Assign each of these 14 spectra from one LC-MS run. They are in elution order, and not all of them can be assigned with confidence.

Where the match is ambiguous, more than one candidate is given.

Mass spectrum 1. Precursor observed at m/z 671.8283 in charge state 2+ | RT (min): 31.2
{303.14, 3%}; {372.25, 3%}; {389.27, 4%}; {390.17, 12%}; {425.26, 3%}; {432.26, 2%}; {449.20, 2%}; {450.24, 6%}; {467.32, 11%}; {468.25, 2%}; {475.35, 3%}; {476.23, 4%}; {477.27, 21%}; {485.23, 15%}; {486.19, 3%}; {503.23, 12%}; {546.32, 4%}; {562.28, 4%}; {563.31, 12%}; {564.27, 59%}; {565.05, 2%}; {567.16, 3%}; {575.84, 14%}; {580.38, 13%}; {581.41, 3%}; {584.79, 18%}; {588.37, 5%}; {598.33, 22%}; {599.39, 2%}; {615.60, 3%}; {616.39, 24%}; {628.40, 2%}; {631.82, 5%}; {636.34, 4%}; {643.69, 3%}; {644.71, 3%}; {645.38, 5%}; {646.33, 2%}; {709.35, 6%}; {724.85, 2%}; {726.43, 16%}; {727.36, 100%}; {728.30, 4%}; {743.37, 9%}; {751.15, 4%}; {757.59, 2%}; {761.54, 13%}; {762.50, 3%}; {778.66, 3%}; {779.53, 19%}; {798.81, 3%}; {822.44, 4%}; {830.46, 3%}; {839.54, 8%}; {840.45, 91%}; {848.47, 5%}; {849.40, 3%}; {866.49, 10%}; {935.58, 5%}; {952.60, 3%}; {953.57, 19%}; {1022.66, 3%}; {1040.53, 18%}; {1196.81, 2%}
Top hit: SSQSLLYSSNQ(deam)K
How sure: 0.45
Not ruled out: SSQSLLYSSN(deam)QK 0.15
Identified fragments (best match):
ion	m/z
b3+	303.14
b4+ or y3+	390.17
a5+	475.35
y4+	477.27
b5-H2O+	485.23
b5+	503.23
y5-H2O+	546.32
y5+	564.27
y10-H2O++	575.84
y10++	584.79
a6+	588.37
b6-H2O+	598.33
b6+	616.39
y11++	628.40
y6-H2O+	709.35
y6+	727.36
y6+ 13C	728.30
b7-H2O+	761.54
b7+	779.53
y7-H2O+	822.44
y7+	840.45
b8-H2O+	848.47
b8+	866.49
y8+	953.57
y9+	1040.53

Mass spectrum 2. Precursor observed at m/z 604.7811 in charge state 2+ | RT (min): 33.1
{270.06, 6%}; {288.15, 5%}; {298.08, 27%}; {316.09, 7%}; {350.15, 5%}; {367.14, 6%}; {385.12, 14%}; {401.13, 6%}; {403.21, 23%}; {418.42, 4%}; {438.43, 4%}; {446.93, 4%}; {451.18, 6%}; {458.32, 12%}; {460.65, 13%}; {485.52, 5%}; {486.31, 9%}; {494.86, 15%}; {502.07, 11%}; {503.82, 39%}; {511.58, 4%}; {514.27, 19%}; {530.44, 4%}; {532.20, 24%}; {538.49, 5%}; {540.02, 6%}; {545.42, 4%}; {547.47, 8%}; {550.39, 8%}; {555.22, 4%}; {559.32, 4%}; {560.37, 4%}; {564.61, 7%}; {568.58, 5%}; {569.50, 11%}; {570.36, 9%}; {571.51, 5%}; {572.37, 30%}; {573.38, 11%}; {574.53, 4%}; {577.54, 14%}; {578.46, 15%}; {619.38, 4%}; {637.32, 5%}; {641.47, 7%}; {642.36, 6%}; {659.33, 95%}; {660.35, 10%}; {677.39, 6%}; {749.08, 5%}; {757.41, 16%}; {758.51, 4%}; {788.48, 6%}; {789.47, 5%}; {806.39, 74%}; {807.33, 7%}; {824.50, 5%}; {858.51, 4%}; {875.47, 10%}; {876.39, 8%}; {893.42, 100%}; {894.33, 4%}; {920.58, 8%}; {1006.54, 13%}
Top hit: DSLSFSNT(-h2o)NNK
How sure: 0.85
Identified fragments:
ion	m/z
a3+	288.15
b3-H2O+	298.08
b3+	316.09
b4-H2O+	385.12
b4+	403.21
y4+	458.32
y9-H2O++	494.86
y9++	503.82
b5-H2O+	532.20
y10++	547.47
b5+	550.39
y5-NH3+	555.22
y5+	572.37
y5+ 13C	573.38
b6-H2O+	619.38
b6+	637.32
y6+	659.33
y6+ 13C	660.35
y7-H2O+	788.48
y7+	806.39
y7+ 13C	807.33
y8-H2O+	875.47
y8+	893.42
y8+ 13C	894.33
y9+	1006.54

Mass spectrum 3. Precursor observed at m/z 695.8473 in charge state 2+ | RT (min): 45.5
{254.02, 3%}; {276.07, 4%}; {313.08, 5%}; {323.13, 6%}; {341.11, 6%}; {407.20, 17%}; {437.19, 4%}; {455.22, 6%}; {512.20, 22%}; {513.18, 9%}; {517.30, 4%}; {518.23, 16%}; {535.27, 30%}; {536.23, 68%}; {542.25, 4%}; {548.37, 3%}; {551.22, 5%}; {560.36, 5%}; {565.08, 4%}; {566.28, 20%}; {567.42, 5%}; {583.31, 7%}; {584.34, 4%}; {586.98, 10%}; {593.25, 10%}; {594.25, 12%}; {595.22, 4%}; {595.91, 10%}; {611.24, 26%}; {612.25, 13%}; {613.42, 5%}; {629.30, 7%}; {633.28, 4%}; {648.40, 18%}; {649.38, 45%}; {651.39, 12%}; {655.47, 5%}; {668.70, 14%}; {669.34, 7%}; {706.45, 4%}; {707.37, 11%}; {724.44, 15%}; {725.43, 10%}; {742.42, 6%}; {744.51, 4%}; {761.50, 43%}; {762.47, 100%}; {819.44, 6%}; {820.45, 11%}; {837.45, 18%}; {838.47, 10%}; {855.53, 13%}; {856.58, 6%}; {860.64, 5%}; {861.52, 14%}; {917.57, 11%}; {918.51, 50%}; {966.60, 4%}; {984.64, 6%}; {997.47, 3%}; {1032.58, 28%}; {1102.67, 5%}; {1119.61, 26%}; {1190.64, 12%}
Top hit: EAASNGVLIQ(deam)MEK
How sure: 0.98
Identified fragments:
ion	m/z
y2+	276.07
b4-H2O+	341.11
y3+	407.20
b5-H2O+	455.22
b6-H2O+	512.20
b6-H2O+ 13C	513.18
y4-H2O+	518.23
y4+	536.23
y10++	560.36
y11-H2O++	586.98
y11++	595.91
b7-H2O+	611.24
b7+	629.30
y5+	649.38
b8-H2O+	724.44
b8+	742.42
y6-H2O+	744.51
y6+	762.47
b9-H2O+	837.45
b9+	855.53
b9+ 13C	856.58
y7+	861.52
y8+	918.51
b10-H2O+	966.60
b10+	984.64
y9+	1032.58
y10-NH3+	1102.67
y10+	1119.61
y11+	1190.64

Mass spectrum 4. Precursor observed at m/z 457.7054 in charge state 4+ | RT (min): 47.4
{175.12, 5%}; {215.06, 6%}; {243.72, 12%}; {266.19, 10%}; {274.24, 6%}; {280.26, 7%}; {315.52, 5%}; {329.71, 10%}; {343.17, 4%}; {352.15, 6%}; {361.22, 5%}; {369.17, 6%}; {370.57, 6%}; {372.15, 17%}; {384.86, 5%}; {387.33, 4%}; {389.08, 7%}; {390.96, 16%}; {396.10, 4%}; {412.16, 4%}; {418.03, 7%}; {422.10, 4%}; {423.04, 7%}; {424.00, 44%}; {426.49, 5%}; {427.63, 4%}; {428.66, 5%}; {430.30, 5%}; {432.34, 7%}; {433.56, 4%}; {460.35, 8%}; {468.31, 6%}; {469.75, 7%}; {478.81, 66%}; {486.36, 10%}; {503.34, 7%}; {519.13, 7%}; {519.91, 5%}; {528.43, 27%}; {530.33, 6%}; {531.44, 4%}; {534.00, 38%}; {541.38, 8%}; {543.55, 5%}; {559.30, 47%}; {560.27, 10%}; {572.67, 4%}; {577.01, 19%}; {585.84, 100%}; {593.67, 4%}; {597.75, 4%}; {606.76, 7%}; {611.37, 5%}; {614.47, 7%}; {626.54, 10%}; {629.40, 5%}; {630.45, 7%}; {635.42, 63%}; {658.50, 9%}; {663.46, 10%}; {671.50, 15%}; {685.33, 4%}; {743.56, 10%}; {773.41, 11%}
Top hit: VTC(cam)VVVDVSEDDPDVR, carrying an aluminium ion in place of three protons (+23.958 Da) at an undetermined site
How sure: 0.90
Identified fragments:
ion	m/z
y1+	175.12
y4++	243.72
y2+	274.24
b3+	361.22
y3-NH3+	372.15
b4+	460.35
y4-H2O+	468.31
y8++	478.81
y4+	486.36
y9++	528.43
b5-H2O+	541.38
b5+	559.30
b5+ 13C	560.27
y10-H2O++	577.01
y10++	585.84
y11-H2O++	626.54
y11++	635.42
b6+	658.50
b7+	773.41

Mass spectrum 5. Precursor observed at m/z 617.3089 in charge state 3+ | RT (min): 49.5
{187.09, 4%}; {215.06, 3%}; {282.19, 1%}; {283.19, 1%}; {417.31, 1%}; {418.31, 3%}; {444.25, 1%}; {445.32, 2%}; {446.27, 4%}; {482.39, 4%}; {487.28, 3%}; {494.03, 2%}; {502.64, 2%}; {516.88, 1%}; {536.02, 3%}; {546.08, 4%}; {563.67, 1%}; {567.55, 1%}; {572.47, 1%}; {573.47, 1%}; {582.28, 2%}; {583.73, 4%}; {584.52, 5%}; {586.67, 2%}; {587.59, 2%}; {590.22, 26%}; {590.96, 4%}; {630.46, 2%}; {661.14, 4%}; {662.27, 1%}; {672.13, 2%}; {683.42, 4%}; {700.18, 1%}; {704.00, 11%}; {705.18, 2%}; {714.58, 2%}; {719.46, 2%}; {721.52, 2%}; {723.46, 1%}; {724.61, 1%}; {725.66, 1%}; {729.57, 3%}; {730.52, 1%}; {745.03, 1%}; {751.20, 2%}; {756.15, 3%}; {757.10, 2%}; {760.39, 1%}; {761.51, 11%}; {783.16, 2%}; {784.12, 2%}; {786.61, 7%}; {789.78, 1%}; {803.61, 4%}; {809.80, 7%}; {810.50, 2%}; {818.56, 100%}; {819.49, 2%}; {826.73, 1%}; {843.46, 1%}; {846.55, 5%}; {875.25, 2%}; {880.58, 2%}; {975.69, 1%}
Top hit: TLNDM(ox)RQEYE(-h2o)QLIAK
How sure: 0.85
Identified fragments:
ion	m/z
a2+	187.09
b2+	215.06
b8++	502.64
y10++	630.46
y6+	683.42
y11++ or b11++	704.00
y12++	761.51
y13++	818.56
y7+	846.55
b7+	875.25

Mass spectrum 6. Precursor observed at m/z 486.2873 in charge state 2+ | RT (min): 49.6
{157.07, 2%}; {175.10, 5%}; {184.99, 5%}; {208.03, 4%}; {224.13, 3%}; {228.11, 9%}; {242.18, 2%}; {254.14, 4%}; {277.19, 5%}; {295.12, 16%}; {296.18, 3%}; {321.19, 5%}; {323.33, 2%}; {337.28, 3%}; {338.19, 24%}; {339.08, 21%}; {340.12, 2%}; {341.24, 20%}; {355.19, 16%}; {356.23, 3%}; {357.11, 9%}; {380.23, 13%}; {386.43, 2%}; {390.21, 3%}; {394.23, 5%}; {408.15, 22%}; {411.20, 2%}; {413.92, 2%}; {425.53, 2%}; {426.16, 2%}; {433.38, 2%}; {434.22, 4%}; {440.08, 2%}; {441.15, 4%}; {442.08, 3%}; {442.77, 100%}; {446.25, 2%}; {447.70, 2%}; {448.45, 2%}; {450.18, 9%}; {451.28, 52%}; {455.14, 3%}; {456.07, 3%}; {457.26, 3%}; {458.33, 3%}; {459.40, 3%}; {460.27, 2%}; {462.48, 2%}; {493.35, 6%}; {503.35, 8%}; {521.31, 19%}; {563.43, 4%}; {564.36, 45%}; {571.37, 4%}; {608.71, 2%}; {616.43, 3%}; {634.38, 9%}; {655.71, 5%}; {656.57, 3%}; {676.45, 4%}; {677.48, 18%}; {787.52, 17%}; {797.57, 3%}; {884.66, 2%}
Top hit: unidentified

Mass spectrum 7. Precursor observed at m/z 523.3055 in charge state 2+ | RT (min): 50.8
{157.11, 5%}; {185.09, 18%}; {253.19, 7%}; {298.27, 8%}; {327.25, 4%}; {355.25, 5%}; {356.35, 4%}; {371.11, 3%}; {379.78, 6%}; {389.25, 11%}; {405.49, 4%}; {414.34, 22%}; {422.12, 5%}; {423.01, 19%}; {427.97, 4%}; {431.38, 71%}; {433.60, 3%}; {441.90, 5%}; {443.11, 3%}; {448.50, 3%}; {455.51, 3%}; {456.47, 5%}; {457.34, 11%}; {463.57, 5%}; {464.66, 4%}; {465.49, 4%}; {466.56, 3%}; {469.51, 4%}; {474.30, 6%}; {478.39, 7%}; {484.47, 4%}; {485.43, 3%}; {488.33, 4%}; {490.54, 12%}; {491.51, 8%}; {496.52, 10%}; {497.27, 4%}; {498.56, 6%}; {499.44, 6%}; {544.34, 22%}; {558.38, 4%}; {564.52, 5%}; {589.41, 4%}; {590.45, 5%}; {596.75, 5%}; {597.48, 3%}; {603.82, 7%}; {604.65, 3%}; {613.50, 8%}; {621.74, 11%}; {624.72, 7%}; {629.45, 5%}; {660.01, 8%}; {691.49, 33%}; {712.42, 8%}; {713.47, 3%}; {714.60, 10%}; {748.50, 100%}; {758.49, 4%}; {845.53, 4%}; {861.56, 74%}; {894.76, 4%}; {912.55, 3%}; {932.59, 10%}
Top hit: LAIGFST(-h2o)VQK
How sure: 0.75
Identified fragments:
ion	m/z
a2+	157.11
b2+	185.09
b3+	298.27
a4+	327.25
b4+	355.25
y8++	431.38
y4+	457.34
y5+	544.34
b6+	589.41
y6+	691.49
y7+	748.50
y8+	861.56
y9+	932.59

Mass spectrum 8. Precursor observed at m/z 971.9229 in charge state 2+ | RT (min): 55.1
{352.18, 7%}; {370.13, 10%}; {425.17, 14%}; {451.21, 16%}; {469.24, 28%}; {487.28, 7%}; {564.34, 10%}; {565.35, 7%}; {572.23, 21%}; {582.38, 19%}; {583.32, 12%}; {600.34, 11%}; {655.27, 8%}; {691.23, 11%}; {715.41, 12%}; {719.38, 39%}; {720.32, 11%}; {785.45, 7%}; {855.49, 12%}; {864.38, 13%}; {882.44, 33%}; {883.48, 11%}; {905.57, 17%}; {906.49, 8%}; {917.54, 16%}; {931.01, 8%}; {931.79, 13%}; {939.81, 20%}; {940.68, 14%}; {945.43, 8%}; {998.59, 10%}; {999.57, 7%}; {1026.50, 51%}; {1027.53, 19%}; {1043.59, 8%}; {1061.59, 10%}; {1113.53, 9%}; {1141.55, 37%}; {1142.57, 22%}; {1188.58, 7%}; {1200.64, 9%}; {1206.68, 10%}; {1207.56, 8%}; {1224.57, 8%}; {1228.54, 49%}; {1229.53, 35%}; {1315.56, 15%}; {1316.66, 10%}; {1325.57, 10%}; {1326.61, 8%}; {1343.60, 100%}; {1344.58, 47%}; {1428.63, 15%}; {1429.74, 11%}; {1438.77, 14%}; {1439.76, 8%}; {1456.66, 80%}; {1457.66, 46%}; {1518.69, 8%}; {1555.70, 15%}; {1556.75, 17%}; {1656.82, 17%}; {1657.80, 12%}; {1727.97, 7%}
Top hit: NTATVLDSDGSYFM(ox)YS(fo)K
How sure: 0.85
Identified fragments:
ion	m/z
b4-H2O+	370.13
y3+	425.17
b5-H2O+	469.24
b5+	487.28
y4+	572.23
b6-H2O+	582.38
b6+	600.34
b7+	715.41
y5+	719.38
y5+ 13C	720.32
b8-NH3+	785.45
y15-H2O++	855.49
y6-H2O+ or y15++	864.38
y6+	882.44
y6+ 13C	883.48
b9+	917.54
y8+	1026.50
y8+ 13C	1027.53
b11-H2O+	1043.59
b11+	1061.59
y9+	1141.55
y9+ 13C	1142.57
b12-H2O+	1206.68
b12+	1224.57
y10+	1228.54
y10+ 13C	1229.53
y11-H2O+	1325.57
y11-H2O+ 13C	1326.61
y11+	1343.60
y11+ 13C	1344.58
y12+	1456.66
y12+ 13C	1457.66
b14+	1518.69
y13+	1555.70
y13+ 13C	1556.75
y14+	1656.82
y14+ 13C	1657.80
y15+	1727.97

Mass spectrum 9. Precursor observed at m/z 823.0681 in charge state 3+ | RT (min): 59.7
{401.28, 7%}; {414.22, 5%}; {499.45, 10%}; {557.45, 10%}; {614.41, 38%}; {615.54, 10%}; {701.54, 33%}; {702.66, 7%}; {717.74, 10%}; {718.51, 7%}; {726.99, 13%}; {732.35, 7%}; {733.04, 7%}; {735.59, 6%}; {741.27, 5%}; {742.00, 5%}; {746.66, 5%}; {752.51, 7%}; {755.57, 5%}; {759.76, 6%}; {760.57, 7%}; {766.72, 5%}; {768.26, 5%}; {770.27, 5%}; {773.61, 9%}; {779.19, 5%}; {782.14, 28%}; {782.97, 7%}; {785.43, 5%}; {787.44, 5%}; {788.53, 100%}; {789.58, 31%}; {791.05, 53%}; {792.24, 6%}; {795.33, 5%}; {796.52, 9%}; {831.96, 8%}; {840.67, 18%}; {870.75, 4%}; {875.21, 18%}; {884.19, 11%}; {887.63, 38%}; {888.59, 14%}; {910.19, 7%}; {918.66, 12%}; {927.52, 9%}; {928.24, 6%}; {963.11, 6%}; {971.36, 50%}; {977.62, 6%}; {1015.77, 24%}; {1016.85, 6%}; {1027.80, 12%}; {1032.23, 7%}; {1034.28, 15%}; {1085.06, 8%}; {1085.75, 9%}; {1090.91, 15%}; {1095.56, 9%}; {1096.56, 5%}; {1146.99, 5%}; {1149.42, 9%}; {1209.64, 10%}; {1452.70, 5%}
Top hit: VASFC(cam)DHMFNSK(fo)QVSSGGVLLR
How sure: 0.75
Not ruled out: VASFC(cam)DHMFNS(fo)KQVSSGGVLLR 0.10
Identified fragments (best match):
ion	m/z
y3+	401.28
y5+	557.45
y6+	614.41
y6+ 13C	615.54
y7+	701.54
y7+ 13C	702.66
b12++	726.99
y14++	760.57
b13-H2O++	782.14
y8+	788.53
y8+ 13C	789.58
b13++	791.05
b14++	840.67
b15-H2O++	875.21
b15++	884.19
y9+	887.63
y9+ 13C	888.59
b16-H2O++	918.66
b16++	927.52
y10+	1015.77
y10+ 13C	1016.85
y18++	1032.23
b19++	1034.28
b20++	1090.91
b9+	1095.56
y20++	1149.42
b10+	1209.64
b12+	1452.70

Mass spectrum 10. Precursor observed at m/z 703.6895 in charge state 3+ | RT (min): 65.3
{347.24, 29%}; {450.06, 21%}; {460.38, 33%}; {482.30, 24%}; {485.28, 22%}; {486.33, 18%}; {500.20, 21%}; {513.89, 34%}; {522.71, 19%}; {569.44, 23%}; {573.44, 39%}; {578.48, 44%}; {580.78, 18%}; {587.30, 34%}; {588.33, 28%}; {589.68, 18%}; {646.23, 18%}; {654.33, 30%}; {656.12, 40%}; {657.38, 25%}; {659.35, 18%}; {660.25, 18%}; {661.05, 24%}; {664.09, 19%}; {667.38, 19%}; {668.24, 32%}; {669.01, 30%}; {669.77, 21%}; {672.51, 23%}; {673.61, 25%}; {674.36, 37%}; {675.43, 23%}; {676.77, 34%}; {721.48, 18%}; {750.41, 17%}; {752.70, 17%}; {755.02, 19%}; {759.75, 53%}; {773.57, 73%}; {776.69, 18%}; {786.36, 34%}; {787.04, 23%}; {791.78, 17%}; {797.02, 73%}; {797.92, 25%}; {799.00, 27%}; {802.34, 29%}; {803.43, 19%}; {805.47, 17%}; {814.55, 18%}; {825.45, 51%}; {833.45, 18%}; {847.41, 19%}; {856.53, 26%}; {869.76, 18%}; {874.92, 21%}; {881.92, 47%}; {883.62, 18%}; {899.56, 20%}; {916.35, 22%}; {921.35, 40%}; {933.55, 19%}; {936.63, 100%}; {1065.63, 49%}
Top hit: QEIE(me)C(cam)QNQEYSLLLSIK
How sure: 0.50
Not ruled out: QE(me)IEC(cam)QNQEYSLLLSIK 0.30
Identified fragments (best match):
ion	m/z
y3+	347.24
y4+	460.38
b8-H2O++	513.89
b8++	522.71
y5+	573.44
b9-H2O++	578.48
b9++	587.30
y11++	654.33
b5+	674.36
y7+	773.57
b6+	802.34
b6+ 13C	803.43
b13++	825.45
b14++	881.92
b7+	916.35
y8+	936.63
y9+	1065.63

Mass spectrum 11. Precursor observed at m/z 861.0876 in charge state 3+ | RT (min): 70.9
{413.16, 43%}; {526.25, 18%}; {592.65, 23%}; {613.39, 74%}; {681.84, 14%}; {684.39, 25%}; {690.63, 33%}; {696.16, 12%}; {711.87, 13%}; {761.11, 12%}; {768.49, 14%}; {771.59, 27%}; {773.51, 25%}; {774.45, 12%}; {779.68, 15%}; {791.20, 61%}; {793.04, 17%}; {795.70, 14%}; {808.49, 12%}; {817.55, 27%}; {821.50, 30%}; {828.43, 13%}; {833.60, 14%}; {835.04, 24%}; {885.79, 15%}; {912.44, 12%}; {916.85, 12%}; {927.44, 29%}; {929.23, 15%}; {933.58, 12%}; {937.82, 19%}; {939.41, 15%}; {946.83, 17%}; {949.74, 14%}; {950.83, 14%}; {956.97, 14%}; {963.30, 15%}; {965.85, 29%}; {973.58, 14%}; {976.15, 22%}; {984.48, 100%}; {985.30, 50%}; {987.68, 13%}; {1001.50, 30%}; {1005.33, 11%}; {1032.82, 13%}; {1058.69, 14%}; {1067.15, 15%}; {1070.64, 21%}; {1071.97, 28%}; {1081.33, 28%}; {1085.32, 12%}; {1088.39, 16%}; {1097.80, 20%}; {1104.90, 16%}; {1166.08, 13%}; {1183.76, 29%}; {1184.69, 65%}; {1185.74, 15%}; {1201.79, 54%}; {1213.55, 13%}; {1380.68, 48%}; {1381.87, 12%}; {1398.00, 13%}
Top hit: DVVM(ox)TQTPLSLPVSLGDQASISC(triox)R
How sure: 0.85
Identified fragments:
ion	m/z
y3+	413.16
y4+	526.25
y5+	613.39
y6+	684.39
b7-H2O+	773.51
y15++	791.20
b17++	885.79
y8+	927.44
y18++	946.83
b18++	949.74
a9+	973.58
b19-H2O++	976.15
y9+	984.48
b9+	1001.50
b10-H2O+	1070.64
b21++	1085.32
y11+	1184.69
y11+ 13C	1185.74
b11+	1201.79
y13+	1380.68
y13+ 13C	1381.87
b13+	1398.00

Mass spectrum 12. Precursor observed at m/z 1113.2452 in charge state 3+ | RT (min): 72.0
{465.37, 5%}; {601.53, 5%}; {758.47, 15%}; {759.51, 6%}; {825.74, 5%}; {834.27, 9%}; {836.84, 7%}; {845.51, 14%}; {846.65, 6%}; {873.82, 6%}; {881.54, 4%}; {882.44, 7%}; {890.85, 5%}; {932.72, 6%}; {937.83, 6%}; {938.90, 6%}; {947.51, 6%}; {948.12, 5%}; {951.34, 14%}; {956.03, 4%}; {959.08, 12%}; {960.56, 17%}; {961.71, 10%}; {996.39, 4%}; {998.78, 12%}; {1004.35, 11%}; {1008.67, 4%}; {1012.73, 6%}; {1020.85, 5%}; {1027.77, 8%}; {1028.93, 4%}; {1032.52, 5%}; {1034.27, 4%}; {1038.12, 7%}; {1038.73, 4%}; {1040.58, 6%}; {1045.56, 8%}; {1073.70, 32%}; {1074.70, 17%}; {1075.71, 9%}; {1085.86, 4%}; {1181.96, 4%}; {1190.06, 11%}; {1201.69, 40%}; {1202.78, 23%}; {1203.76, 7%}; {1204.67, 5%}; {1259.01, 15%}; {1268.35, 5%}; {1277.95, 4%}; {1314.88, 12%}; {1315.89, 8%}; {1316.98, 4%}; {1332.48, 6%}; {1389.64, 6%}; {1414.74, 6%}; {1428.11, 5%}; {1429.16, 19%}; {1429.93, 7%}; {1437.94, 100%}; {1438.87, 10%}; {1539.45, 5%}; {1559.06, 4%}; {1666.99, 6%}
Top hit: IITHPNFNGNTLDNDIMLIKLS(fo)SPATLNSR
How sure: 0.20
Not ruled out: IITHPNFNGNTLDNDIMLIK(fo)LSSPATLNSR 0.10
Identified fragments (best match):
ion	m/z
b4+	465.37
y11++	601.53
y7+	758.47
y7+ 13C	759.51
b15++	834.27
y8+	845.51
y8+ 13C	846.65
b16-H2O++	881.54
y17++	951.34
b17++	956.03
y9+	960.56
y9+ 13C	961.71
y27+++ or b18-NH3++	1004.35
y18++	1008.67
b18++	1012.73
y10+	1073.70
y10+ 13C	1074.70
b21++	1190.06
y11+	1201.69
y11+ 13C	1202.78
y12+	1314.88
y12+ 13C	1315.89
y14+	1559.06
b15+	1666.99

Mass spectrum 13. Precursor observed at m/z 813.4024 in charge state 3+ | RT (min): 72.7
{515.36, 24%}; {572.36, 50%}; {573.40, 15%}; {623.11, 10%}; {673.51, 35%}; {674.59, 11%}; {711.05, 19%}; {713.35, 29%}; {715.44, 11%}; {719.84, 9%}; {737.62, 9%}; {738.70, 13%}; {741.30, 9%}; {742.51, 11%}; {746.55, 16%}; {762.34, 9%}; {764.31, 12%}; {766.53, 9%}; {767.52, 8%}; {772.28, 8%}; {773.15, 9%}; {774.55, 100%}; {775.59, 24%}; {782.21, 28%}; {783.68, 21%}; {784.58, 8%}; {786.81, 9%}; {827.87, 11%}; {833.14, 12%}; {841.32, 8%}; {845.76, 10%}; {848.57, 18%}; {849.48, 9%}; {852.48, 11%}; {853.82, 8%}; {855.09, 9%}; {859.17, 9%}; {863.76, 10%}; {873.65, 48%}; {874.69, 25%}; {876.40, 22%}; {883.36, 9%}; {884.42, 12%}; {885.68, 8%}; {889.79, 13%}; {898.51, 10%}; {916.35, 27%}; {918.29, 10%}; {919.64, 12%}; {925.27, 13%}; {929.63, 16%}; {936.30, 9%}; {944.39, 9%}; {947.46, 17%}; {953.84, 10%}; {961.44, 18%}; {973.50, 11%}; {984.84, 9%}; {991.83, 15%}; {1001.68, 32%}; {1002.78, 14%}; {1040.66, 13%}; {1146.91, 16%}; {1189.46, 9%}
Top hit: VVTFC(triox)DYAQNTFQVTTGGVVLK
How sure: 0.35
Identified fragments:
ion	m/z
y5+	515.36
y6+	572.36
y6+ 13C	573.40
y7+	673.51
y7+ 13C	674.59
b6+	713.35
y14++	746.55
y8+	774.55
y8+ 13C	775.59
y15++	782.21
b13++	783.68
b14++	833.14
y16++	863.76
y9+	873.65
y9+ 13C	874.69
b7+	876.40
b15++	883.36
b8+	947.46
y10+	1001.68
y10+ 13C	1002.78
b19++	1040.66
b21++	1146.91
b10+	1189.46

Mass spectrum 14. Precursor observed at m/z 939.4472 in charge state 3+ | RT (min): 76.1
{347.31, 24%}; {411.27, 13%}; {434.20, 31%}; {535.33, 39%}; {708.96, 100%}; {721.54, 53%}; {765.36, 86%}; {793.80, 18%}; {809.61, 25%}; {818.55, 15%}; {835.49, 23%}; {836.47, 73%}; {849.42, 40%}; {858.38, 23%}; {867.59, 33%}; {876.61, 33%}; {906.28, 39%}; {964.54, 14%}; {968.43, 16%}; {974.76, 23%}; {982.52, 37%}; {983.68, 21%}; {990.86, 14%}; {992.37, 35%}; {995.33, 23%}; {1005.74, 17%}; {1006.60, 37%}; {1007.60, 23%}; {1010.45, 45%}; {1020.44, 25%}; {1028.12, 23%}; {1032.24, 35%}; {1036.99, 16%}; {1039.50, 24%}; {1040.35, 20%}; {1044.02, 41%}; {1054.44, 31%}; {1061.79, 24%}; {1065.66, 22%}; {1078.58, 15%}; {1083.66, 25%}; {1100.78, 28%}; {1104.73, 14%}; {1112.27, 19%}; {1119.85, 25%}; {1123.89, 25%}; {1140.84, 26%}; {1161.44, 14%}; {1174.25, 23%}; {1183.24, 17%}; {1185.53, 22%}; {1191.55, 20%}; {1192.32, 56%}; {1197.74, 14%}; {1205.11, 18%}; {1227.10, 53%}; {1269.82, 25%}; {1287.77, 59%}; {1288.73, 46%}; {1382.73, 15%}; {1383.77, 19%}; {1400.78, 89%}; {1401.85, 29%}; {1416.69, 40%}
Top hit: EFSLTC(cam)MITGFLPAEIAVDWTSN(deam)GR
How sure: 0.95
Identified fragments:
ion	m/z
y3+	347.31
y4+	434.20
y5+	535.33
y13++	708.96
y6+	721.54
y14++	765.36
y7+	836.47
b15++	849.42
y16++	867.59
b16++	906.28
b8-H2O+	964.54
y18++	974.76
b8+	982.52
b8+ 13C	983.68
y9+	1006.60
y9+ 13C	1007.60
b9-H2O+	1065.66
b9+	1083.66
b21-H2O++	1183.24
b21++	1192.32
y22++	1227.10
b11+	1287.77
b11+ 13C	1288.73
b12-H2O+	1382.73
b12+	1400.78
b12+ 13C	1401.85
y13+	1416.69

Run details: Species listed for the study: Mus musculus and Rattus norvegicus. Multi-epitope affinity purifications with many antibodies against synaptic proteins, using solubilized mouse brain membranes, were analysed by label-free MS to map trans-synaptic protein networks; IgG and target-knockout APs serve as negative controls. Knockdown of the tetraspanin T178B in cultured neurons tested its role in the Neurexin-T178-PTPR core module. Sample details: material: brain membrane fraction; genotype: HA-CBLN1 knock-in; treatment: affinity purification with anti-HA-CBLN1; method: Orbitrap Elite, CID top10. Digestion protease: trypsin. Fragment masses are of low resolution, good to about 0.5 m/z.